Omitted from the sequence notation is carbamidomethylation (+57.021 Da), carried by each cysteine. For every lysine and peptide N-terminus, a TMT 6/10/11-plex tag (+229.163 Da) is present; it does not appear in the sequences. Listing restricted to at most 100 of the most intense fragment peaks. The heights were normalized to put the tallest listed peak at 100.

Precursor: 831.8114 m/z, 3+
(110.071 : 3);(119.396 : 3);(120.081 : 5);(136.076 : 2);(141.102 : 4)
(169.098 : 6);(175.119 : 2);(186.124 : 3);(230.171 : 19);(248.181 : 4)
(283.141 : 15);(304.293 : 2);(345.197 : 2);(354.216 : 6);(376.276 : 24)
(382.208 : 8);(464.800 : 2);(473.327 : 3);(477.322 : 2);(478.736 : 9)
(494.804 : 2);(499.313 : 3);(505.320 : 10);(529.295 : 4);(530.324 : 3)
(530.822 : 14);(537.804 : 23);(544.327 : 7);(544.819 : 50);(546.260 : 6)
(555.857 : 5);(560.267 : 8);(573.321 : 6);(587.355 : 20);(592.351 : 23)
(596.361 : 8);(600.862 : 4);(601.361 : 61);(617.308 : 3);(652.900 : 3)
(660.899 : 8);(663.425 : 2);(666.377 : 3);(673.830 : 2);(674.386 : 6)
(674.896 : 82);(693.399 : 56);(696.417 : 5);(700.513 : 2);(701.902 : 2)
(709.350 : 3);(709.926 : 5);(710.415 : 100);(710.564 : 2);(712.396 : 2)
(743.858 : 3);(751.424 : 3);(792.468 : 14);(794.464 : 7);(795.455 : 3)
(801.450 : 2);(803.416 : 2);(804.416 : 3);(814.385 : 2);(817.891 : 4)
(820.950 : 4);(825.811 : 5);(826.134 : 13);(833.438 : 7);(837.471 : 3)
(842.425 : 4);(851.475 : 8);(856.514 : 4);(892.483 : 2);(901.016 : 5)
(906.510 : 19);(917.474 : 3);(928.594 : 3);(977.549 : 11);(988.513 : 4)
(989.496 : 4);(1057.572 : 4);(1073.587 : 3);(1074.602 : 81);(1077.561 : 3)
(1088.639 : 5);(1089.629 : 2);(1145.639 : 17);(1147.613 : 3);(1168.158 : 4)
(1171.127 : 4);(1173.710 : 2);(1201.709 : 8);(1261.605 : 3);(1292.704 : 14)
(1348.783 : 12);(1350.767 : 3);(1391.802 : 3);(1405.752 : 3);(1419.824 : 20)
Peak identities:
120.081: immonium F
141.102: int AP-CO
169.098: int AP
230.171: tag ion
283.141: int PAN
376.276: y1
382.208: int PANV
464.800: b5++
505.320: y2
529.295: y8-NH3++
537.804: y8++
544.819: b6++
573.321: y9++
592.351: y3
601.361: b7++
666.377: b8-NH3++
674.896: b8++
693.399: y4
700.513: b2
701.902: b9-NH3++
710.415: b9++
792.468: y5
794.464: b11++
825.811: precursor-H2O+++
826.134: precursor-NH3+++
851.475: b12++
901.016: b13++
906.510: y6
928.594: b5
977.549: y7
1057.572: y8-NH3
1074.602: y8
1088.639: b6
1145.639: y9
1201.709: b7
1292.704: y10
1348.783: b8
1419.824: b9
Peptide call: KLGGNCIFAPANVTSEK
Confidence: 99%
Mods: only the fixed ones | Calculated monoisotopic mass: 2492.4030 Da | Error: +3.8 ppm | Matched intensity: 75% | Protein match: 3-hydroxyacyl-CoA dehydrogenase type-2 (Hsd17b10, O70351) | Residues: 53-69 | Precursor neutral mass: 2492.412 Da | Order not shown by the fragments: K1-L2, G3-N5

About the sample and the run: Organism: Rattus norvegicus. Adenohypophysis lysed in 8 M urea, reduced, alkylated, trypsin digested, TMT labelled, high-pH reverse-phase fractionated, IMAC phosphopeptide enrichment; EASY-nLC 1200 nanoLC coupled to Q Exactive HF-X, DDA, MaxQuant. The sample: material: adenohypophysis; multiplexed conditions: negative control and GnRH (gonadorelin) treated. The proteins underwent trypsin digestion. The method of fragmentation was HCD.